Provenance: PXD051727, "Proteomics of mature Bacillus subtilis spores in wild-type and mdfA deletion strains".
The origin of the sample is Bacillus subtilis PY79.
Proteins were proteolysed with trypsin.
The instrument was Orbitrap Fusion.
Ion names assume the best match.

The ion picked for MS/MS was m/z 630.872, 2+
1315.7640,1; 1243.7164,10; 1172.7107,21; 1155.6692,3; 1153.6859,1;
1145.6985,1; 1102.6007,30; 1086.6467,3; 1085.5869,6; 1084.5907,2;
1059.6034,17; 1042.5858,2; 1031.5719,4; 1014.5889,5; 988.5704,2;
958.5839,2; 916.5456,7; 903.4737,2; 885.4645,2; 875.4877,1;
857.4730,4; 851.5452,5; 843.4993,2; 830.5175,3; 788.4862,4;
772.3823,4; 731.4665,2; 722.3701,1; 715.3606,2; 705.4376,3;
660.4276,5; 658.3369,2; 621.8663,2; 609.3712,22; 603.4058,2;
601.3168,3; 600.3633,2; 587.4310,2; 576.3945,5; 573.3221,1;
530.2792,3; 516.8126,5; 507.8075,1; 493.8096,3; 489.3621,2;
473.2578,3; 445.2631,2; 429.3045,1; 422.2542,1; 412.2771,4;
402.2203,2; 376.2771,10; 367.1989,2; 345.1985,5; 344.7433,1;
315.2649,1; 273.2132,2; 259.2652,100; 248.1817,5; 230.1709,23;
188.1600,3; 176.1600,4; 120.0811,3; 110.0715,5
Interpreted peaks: y1 +K(tmt) at 376.2771 | y2 +L at 489.3621 | y4 +GG at 603.4058 | y5 +G at 660.4276 | y6 +A at 731.4665 | y7 +G at 788.4862 | y9 +GA at 916.5456 | b1 +(tmt)-N(deam) at 345.1985 | b2 +G at 402.2203 | b3 +A at 473.2578 | b4 +G at 530.2792 | b5 +A at 601.3168 | b6 +G at 658.3369 | b7 +G at 715.3606 | b8 +G at 772.3823 | b9 +L at 885.4645 | a3 at 445.2631 | a5 at 573.3221 | a9 at 857.4730 | precursor-18^2 at 621.8663 | tag ion at 230.1709
Matches:
- (tmt)-N(deam)GAGAGGGLK(tmt): 99%
Calculated monoisotopic mass: 1259.7239 Da; Share of listed intensity explained: 23%; Bonds covered: 9 of 9; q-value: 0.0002; Taxon: Bacillus subtilis; Measured neutral mass: 1259.729 Da; Residues whose order the peaks leave open: none